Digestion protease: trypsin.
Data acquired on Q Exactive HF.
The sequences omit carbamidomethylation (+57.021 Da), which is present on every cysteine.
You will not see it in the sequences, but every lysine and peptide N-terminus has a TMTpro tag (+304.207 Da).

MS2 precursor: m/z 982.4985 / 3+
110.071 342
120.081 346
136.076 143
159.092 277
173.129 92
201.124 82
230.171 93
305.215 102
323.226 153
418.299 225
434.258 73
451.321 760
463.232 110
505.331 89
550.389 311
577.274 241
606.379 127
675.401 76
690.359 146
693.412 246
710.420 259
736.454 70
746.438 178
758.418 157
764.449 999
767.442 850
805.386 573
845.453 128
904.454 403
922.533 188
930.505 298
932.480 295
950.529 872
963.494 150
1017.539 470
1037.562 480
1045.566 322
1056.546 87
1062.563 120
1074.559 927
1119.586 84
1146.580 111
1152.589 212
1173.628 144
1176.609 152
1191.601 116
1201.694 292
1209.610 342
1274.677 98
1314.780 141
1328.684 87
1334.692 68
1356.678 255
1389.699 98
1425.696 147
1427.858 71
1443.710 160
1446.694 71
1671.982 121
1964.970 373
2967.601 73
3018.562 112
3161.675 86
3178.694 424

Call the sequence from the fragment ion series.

A neutral mass of 2944.474 Da follows from the precursor at m/z 982.4985 with charge 3+.

y series | from C-terminus | start H2O + H+ (19.018):
y1 451.321: +432.303 = K(+304.21)
y2 550.389: +99.068 = V
y3 710.420: +160.031 = C(+57.02)
y4 767.442: +57.022 = G
y5 930.505: +163.063 = Y
y6 1017.539: +87.034 = S
y7 1074.559: +57.020 = G
y8 1173.628: +99.069 = V
y9 1274.677: +101.049 = T
y10 1389.699: +115.022 = D
Last y ion to whole peptide (MH+): 1555.78 = an unresolved gap

Reading from the N-terminal end, the b series starts at a proton (1.007):
b1 418.299: +417.292 = L/I with the terminal +304.21
b2 505.331: +87.032 = S
b3 606.379: +101.048 = T
b4 693.412: +87.033 = S
b5 764.449: +71.037 = A
b6 950.529: +186.080 = W
b7 1037.562: +87.033 = S
b8 1152.589: +115.027 = perhaps D
b9 1209.610: +57.021 = G
b10 1356.678: +147.068 = F
b11 1443.710: +87.032 = S

The complement of y 1389.699 lies 113.08 from b 1443.710: L/I

That gives LSTSAWS[gap 115.027]GFSLDTVGSYGCVK; these steps do not settle the rest. I and L are not distinguished.

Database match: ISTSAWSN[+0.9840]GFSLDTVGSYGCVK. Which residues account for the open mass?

The gap of 115.027 is N[+0.9840], calculated 115.027.
Total: 2944.477 Da calculated, 2944.474 Da from the precursor.

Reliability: almost certain
Peak identities: 451.321 y1 +K; 550.389 y2 +V; 710.420 y3 +C; 767.442 y4 +G; 930.505 y5 +Y; 1017.539 y6 +S; 1074.559 y7 +G; 1173.628 y8 +V; 1274.677 y9 +T; 1389.699 y10 +D; 418.299 b1 +I; 505.331 b2 +S; 606.379 b3 +T; 693.412 b4 +S; 764.449 b5 +A; 950.529 b6 +W; 1037.562 b7 +S; 1152.589 b8 +N[+0.9840]; 1209.610 b9 +G; 1356.678 b10 +F; 1443.710 b11 +S; 1056.546 y7-H2O; 675.401 b4-H2O; 746.438 b5-H2O; 1191.601 b9-H2O; 1425.696 b11-H2O; 736.454 a5; 922.533 a6; 1328.684 a10; 173.129 int SL-CO; 201.124 int SL; 120.081 immonium F; 136.076 immonium Y; 159.092 immonium W; 305.215 tag ion